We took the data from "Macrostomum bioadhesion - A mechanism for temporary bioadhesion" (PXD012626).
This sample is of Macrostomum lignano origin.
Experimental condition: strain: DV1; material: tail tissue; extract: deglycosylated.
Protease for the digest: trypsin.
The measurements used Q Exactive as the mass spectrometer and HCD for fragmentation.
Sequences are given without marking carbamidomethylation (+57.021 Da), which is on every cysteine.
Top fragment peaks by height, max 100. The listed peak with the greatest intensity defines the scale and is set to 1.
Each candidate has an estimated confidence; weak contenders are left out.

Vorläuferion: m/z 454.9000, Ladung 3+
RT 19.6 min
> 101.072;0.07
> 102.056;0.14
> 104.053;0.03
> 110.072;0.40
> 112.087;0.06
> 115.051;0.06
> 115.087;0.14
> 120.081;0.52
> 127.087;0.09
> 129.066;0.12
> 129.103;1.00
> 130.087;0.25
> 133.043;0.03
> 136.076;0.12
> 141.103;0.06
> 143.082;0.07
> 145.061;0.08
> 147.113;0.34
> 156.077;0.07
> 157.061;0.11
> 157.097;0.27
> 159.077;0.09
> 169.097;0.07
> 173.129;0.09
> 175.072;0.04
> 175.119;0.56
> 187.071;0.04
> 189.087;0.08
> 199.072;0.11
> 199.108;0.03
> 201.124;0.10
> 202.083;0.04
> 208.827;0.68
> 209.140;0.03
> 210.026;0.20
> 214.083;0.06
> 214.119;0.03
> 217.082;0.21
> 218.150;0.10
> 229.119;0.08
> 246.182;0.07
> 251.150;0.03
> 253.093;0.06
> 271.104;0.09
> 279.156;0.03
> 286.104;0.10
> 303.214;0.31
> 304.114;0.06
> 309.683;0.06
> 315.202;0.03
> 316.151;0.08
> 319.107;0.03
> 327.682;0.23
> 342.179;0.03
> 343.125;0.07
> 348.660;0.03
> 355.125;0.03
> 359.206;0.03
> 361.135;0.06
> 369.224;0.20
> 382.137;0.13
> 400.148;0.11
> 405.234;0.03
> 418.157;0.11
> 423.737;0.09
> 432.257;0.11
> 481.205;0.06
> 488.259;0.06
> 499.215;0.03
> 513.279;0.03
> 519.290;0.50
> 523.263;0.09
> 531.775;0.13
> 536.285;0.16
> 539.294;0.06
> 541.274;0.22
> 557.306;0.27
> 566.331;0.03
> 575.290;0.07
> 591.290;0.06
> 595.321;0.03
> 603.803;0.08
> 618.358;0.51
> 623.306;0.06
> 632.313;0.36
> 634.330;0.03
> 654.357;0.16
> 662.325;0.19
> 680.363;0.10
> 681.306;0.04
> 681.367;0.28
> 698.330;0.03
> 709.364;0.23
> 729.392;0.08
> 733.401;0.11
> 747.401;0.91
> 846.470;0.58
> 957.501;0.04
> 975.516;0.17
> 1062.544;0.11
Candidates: {"VGGSSEVEVSEKR": "confident, 99%"}
Mods: none
Formula: C55H95N17O23
Calculated mass: 1361.6787 Da
Precursor error: -0.4 ppm
Explained intensity: 52%
Bonds covered: 12 of 12
Fragment annotation:
175.119  y(1)+ +R
303.214  y(2)+ +K
432.257  y(3)+ +E
519.290  y(4)+ +S
618.358  y(5)+ +V
309.683  y(5)++
747.401  y(6)+ +E
846.470  y(7)+ +V
423.737  y(7)++
975.516  y(8)+ +E
488.259  y(8)++
1062.544  y(9)+ +S
531.775  y(9)++
575.290  y(10)++ +S
603.803  y(11)++ +G
632.313  y(12)++ +G
157.097  b(2)+ +VG
214.119  b(3)+ +G
729.392  y(6)-H2O+
957.501  y(8)-H2O+
523.263  y(9)-NH3++
623.306  y(12)-H2O++
499.215  b(6)-H2O+
129.103  a(2)+
115.051  int(GG)
145.061  int(GS)
157.061  int(SS-H2O)
175.072  int(SS)
189.087  int(SE-CO)
199.072  int(SE-H2O)
201.124  int(EV-CO)
202.083  int(GGS)
217.082  int(SE)
229.119  int(EV)
286.104  int(SSE-H2O)
304.114  int(SSE)
316.151  int(SEV)
361.135  int(GSSE)
102.056  immonium E
112.087  immonium R-NH3
Probably mixed in: RPAESPAPPTPSR/3 at m/z 454.91, with y(3)+ 359.206, b(5)+ 541.274, y(5)+ 557.306, y(6)+ 654.357, b(7)+ 709.364